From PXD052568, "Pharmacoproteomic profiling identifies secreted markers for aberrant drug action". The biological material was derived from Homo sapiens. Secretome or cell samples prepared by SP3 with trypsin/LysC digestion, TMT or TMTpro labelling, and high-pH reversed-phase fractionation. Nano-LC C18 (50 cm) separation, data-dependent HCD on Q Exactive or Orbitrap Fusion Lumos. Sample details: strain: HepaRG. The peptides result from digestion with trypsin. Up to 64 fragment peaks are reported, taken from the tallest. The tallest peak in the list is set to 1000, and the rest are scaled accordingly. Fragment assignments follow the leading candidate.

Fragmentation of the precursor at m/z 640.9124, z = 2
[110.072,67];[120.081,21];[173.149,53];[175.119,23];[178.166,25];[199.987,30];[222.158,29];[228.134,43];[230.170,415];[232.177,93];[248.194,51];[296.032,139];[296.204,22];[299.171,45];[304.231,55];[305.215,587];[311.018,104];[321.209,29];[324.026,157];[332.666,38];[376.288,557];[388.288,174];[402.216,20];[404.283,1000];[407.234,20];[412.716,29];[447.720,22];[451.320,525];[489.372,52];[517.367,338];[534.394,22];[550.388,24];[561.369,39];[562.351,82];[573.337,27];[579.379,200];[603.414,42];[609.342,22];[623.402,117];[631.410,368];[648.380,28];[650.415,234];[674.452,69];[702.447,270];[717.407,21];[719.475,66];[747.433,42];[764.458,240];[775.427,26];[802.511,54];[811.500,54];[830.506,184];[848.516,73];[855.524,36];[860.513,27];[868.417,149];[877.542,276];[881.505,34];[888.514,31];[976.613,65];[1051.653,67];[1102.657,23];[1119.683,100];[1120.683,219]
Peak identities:
mz,ion
451.320,y1
579.379,y3
764.458,y5
877.542,y6
404.283,b1
517.367,b2
702.447,b4
830.506,b6
561.369,y3-18
562.351,y3-17
747.433,y5-17
860.513,y6-17
376.288,a1
489.372,a2
674.452,a4
802.511,a6
299.171,internal IQG
305.215,tag ion
Interpretation: [TMTpro]-VIQGAGK[TMTpro] - 65%
Neutral mass: 1279.810 Da